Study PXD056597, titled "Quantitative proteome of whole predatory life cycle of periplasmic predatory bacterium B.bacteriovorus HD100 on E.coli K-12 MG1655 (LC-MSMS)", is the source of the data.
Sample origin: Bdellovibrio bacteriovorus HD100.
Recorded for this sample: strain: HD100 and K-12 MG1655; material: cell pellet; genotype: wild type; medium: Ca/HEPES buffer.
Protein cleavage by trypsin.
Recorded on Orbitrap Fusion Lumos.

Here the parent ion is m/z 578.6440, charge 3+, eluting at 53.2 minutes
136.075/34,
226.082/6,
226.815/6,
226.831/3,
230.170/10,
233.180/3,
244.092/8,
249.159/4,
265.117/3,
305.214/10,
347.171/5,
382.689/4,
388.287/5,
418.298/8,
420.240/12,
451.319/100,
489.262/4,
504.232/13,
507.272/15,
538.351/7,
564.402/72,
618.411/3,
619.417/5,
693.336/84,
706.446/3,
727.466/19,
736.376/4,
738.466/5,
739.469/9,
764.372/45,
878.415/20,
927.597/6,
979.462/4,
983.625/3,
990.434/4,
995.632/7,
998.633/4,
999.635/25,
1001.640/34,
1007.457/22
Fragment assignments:
* 451.319 = y(1)
* 564.402 = y(2)
* 727.466 = y(3)
* 420.240 = b(1)
* 507.272 = b(2)
* 693.336 = b(4)
* 764.372 = b(5)
* 878.415 = b(6)
* 1007.457 = b(7)
* 489.262 = b(2)-H2O
* 990.434 = b(7)-NH3
* 736.376 = a(5)
* 979.462 = a(7)
* 226.082 = internal NE-H2O
* 244.092 = internal NE
* 136.075 = Y immonium
* 305.214 = intact tag
Rank 1: (+304.21)-DSADANEYLK(+304.21) (confident, 99%)
Modified residues: a TMTpro tag on the N-terminus and a TMTpro tag on K10
Chemical formula: C63[13C]14H122N14[15N]4O26
Cleavages seen: 8 of 9
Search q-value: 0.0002
Observed mass: 1732.910 Da
Stretches of unproven order: A3-D4